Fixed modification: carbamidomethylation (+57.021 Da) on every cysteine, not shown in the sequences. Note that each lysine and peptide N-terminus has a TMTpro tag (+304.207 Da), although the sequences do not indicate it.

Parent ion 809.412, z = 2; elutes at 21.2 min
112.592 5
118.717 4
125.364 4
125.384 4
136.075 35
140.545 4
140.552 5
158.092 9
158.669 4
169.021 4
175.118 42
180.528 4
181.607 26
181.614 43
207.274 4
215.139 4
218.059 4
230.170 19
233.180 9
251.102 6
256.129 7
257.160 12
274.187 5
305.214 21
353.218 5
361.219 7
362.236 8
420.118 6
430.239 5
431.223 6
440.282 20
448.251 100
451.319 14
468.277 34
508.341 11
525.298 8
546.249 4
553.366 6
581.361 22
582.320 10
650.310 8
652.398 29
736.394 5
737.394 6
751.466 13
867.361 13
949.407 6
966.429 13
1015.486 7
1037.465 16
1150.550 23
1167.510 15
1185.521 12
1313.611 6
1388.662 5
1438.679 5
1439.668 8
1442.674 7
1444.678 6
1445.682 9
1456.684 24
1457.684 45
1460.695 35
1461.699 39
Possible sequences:
* YLAVGCSDSSVR (99%)
PTMs: only the fixed ones | Formula: C62[13C]7H113N17[15N]2O23S | Theoretical neutral mass: 1616.8153 Da | Bonds covered: 9 of 11 | Species: Homo sapiens | Order not shown by the fragments: G5-C6, S7-D8
What each peak is: Y immonium at 136.075 | y1-NH3 at 158.092 | y1 at 175.118 | internal GC at 218.059 | y2-NH3 at 257.160 | y2 at 274.187 | intact tag at 305.214 | y3 at 361.219 | internal GCSD at 420.118 | y4-H2O at 430.239 | y4-NH3 at 431.223 | a1 at 440.282 | y4 at 448.251 | b1 at 468.277 | y5-NH3 at 546.249 | a2 at 553.366 | b2 at 581.361 | y6 at 650.310 | b3 at 652.398 | b4 at 751.466 | y8 at 867.361 | y9-NH3 at 949.407 | y9 at 966.429 | y10 at 1037.465 | y11 at 1150.550

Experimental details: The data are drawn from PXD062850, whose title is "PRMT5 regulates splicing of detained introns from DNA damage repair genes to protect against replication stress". The material is from Homo sapiens. Recorded for this sample: material: Merkel cell carcinoma cells. Proteins were cut into peptides with trypsin. Instrument: Orbitrap Eclipse; fragmentation: HCD.